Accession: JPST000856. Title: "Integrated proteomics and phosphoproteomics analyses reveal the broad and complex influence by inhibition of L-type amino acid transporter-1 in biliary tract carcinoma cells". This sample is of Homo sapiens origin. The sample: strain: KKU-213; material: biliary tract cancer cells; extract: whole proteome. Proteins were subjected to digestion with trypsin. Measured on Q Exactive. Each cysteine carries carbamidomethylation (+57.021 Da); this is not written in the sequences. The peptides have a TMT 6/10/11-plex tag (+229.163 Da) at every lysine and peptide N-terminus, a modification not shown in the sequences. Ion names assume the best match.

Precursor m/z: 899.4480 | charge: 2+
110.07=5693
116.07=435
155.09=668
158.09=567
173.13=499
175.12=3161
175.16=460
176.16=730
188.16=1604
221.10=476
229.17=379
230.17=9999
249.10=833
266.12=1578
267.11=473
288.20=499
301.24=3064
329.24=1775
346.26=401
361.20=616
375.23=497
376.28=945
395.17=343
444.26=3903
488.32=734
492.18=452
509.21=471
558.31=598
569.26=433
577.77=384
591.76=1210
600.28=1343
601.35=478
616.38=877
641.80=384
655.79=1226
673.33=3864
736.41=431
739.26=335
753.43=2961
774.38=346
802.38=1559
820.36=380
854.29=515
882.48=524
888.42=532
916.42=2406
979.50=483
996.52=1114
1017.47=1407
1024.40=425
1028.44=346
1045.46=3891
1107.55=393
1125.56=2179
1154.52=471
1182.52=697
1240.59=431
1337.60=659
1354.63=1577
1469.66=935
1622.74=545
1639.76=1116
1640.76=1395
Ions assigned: {"tag ion": 230.17, "Imm-H": 110.07, "b2": 444.26, "b7": 1045.46, "b4": 673.33, "y1": 175.12, "a1": 301.24, "y6": 753.43, "b6": 916.42, "y9": 1125.56, "b1": 329.24, "int. HQ": 266.12, "y11": 1354.63, "b5": 802.38, "a7": 1017.47, "b9 2+": 655.79, "b8 2+": 591.76, "y8": 996.52, "y12": 1469.66, "y5": 616.38, "int. EH-H2O": 249.10, "y4": 488.32, "b8": 1182.52, "y11-NH3": 1337.60, "b3": 558.31, "y1-NH3": 158.09, "a6": 888.42, "y7": 882.48, "y2": 288.20, "y3": 375.23, "y8-NH3": 979.50, "int. EH": 267.11, "int. NEHQ": 509.21, "a8": 1154.52, "y6-NH3": 736.41, "y10": 1240.59, "y9-H2O": 1107.55, "a5": 774.38, "b7-NH3": 1028.44, "int. EHQ": 395.17}
Putative peptide: VDNDENEHQLSLR (99%)
Chemical formula: C71[13C]4H121N22[15N]O28; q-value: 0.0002; Protein match: Nucleophosmin (NPM1, P06748); Residues: 33-45; Protein's organism: Homo sapiens; Observed mass: 1796.881 Da